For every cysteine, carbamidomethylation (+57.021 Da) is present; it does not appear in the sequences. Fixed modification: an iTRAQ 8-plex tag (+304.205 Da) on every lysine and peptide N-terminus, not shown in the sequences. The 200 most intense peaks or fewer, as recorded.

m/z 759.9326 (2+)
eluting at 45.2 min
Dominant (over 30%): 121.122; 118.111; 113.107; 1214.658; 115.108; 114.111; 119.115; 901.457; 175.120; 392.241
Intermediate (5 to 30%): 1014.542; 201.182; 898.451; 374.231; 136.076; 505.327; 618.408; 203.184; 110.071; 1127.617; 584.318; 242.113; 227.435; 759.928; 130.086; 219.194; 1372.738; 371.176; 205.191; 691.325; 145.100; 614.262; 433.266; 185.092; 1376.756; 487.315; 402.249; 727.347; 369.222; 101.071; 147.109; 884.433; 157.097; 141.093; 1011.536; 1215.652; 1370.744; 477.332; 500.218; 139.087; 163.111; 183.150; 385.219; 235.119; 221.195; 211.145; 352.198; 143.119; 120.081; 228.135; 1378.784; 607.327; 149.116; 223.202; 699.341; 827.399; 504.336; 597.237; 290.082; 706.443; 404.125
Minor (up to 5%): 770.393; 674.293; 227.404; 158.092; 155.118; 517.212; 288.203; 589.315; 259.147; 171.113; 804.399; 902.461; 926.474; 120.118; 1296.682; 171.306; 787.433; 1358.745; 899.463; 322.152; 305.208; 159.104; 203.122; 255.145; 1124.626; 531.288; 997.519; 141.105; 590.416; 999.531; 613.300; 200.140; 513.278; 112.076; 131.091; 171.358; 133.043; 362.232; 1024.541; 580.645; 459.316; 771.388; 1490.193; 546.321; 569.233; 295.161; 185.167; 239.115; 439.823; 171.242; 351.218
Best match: SILPLCENIR (prob. 99%)
Elemental formula: C59[13C]7H115N18[15N]O19S | Monoisotopic mass: 1517.8543 Da | Precursor error: -2.4 ppm | Matched intensity: 61% | Backbone bonds with an ion: 9 of 9 | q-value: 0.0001 | Neutral mass: 1517.851 Da
Fragment annotation:
175.120 y1
288.203 y2
402.249 y3
531.288 y4
691.325 y5
804.399 y6
901.457 y7
1014.542 y8
1127.617 y9
392.241 b1
505.327 b2
618.408 b3
158.092 y1-NH3
385.219 y3-NH3
513.278 y4-H2O
674.293 y5-NH3
884.433 y7-NH3
997.519 y8-NH3
487.315 b2-H2O
1214.658 b8-NH3
477.332 a2
590.416 a3
371.176 int. PLC
404.125 int. CEN
500.218 int. PLCE
614.262 int. PLCEN
727.347 int. PLCENI
133.043 imm. C(cam)
113.107 reporter
114.111 reporter
115.108 reporter
118.111 reporter
119.115 reporter
120.118 reporter
121.122 reporter
902.461 y7 13C
1215.652 b8-NH3 13C

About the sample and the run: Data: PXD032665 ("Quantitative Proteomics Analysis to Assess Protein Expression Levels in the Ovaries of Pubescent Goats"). Material from Capra hircus was analysed. The sample: strain: Anhui white goat; material: ovary; itraq mix: prepubertal and pubertal ovaries. Proteolysis: trypsin. Analysis was carried out on Q Exactive HF.